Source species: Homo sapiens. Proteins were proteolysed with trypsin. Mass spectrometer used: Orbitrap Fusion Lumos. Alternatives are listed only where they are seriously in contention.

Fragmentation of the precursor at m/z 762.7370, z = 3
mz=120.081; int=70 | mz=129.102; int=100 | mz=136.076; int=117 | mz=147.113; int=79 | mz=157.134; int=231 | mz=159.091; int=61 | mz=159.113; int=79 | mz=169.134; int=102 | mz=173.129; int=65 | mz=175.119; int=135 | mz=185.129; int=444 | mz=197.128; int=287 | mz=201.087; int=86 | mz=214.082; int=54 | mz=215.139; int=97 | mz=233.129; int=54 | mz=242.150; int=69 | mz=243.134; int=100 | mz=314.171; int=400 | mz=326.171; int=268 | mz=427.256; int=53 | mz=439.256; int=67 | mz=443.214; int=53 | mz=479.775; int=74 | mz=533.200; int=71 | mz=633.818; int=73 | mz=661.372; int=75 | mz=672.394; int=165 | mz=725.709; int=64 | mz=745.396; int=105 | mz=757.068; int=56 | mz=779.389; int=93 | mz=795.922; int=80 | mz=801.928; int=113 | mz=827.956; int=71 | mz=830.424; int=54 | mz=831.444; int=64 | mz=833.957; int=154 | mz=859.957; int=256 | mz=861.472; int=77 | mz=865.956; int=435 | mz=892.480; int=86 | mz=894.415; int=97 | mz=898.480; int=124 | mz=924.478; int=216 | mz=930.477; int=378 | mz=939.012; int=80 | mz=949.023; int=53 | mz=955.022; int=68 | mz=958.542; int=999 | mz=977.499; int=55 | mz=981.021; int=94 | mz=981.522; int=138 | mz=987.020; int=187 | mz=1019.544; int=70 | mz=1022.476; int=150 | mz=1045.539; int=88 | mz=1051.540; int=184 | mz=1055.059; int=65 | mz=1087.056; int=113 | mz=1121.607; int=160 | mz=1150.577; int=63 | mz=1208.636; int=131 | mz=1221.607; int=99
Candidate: LAELEGALQK(fo)AKQDMAC(cam)LIR
Probability correct: 0.20
Other possibilities: LAELEGALQKAK(fo)QDMAC(cam)LIR, 0.10; something else, 0.70
These differ only in where the modification sits.
Marked peaks for the first candidate:
y1 175.12
y13^2 801.93
y15^2 865.96
y16^2 930.48
y17^2 987.02
y18^2 1051.54
y19^2 1087.06
b2 185.13
b3 314.17
b4 427.26
a2 157.13
parent-NH3^3 757.07
GAL internal 242.15
AELE internal 443.21